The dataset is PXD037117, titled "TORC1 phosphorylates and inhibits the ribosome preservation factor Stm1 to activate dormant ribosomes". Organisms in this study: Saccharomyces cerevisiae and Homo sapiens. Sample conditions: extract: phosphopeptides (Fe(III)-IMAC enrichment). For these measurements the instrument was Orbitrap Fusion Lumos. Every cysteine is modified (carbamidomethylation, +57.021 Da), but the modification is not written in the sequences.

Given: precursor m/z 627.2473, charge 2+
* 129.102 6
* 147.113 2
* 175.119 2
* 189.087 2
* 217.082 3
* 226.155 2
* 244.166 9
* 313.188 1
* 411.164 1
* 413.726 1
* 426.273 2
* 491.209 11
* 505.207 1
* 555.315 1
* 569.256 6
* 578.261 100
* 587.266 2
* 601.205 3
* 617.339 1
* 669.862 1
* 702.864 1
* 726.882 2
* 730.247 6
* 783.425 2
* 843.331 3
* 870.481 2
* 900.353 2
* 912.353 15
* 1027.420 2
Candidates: unknown
Observed mass: 1252.480 Da